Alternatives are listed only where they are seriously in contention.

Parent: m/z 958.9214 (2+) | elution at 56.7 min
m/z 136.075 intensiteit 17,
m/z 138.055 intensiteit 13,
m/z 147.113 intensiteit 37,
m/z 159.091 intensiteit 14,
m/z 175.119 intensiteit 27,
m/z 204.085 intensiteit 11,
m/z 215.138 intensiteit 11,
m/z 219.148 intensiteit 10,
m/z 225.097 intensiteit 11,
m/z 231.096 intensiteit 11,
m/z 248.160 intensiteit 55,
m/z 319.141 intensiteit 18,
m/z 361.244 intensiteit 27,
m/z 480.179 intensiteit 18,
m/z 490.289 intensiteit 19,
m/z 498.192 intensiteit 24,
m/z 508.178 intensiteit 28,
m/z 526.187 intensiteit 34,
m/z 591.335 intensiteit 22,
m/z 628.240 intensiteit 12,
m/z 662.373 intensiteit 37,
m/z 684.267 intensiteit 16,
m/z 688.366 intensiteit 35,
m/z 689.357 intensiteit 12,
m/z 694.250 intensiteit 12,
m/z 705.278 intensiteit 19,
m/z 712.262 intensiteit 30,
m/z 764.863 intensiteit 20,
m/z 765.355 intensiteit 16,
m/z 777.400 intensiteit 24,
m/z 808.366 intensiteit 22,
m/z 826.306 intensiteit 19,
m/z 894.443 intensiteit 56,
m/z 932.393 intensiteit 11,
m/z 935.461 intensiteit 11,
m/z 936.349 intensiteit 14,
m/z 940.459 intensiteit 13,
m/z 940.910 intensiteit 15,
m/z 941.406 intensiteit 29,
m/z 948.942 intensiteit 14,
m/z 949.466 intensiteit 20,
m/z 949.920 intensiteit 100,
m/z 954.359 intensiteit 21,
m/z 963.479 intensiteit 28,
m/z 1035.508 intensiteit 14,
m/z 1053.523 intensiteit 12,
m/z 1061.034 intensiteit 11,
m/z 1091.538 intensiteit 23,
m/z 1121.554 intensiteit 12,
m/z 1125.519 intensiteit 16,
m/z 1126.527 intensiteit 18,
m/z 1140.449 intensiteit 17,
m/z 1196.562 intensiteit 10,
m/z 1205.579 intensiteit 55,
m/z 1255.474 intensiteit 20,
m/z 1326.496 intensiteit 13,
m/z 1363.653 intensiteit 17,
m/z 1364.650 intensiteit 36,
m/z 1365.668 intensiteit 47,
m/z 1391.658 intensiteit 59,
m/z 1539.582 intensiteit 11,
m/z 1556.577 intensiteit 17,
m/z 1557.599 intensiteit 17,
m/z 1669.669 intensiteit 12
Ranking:
- EGDSHWNQWDATELTK (firm, 99%)
Calculated mass: 1915.8337 Da
Error: -2.8 ppm
Matched intensity: 58%
Bonds covered: 12 of 15
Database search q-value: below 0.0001
Residues whose order the peaks leave open: E1-S4
Identified fragments:
mz,ion
147.11,y1
248.16,y2
361.24,y3
490.29,y4
591.34,y5
662.37,y6
777.40,y7
963.48,y8
1091.54,y9
1205.58,y10
1391.66,y11
764.86,y12^2
526.19,b5
712.26,b6
826.31,b7
954.36,b8
1140.45,b9
1255.47,b10
628.24,b10^2
1326.50,b11
1669.67,b14
508.18,b5-H2O
694.25,b6-H2O
936.35,b8-H2O
705.28,b12-H2O^2
1539.58,b13-NH3
498.19,a5
949.92,precursor-H2O^2
215.14,LT internal
225.10,SH internal
231.10,TE internal
159.09,Imm-W

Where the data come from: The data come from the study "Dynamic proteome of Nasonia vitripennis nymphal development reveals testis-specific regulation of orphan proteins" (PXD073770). Sample: Nasonia vitripennis. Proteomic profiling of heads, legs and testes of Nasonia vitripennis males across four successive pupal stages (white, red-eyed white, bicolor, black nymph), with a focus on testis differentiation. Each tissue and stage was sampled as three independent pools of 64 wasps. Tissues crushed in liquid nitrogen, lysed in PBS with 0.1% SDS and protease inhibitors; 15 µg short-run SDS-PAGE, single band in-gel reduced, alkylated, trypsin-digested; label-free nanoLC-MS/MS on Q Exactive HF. The digestion used trypsin. Instrument of acquisition: Q Exactive HF.